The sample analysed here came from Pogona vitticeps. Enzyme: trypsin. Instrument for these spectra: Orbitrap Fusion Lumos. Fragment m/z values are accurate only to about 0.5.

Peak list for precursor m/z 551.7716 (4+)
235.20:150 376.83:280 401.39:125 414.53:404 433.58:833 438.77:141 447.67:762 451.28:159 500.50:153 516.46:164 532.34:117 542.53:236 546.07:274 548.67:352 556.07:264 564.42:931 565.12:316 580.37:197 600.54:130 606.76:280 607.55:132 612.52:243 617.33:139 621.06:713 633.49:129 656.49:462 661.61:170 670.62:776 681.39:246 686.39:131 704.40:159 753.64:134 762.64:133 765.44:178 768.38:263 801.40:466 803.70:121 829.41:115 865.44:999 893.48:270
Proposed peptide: KYAGTKEDPHLVPSTEEM[+15.9949]R
Match confidence: almost certain
Modifications: oxidation on M18 | Chemical formula: C94H150N26O33S | Theoretical neutral mass: 2203.0579 Da | Explained intensity: 54% | Backbone bonds with an ion: 8 of 18 | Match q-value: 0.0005 | Protein match: Cytochrome c oxidase subunit 5B, mitochondrial (COX5B, A0ABM5G0W0) | Residues: 69-87 | Species: Pogona vitticeps | Precursor neutral mass: 2203.057 Da | Residues whose order the peaks leave open: K1-D8, P9-H10, E17-R19
Assignments: 865.44 y7, 564.42 b10++, 670.62 b12++, 447.67 b12+++ or b8++, 621.06 b11++, 656.49 y11++, 414.53 b11+++, 893.48 b8, 768.38 y6, 681.39 y5, 580.37 y4, 661.61 b12-H2O++, 451.28 y3, 753.64 b14-H2O++, 762.64 b14++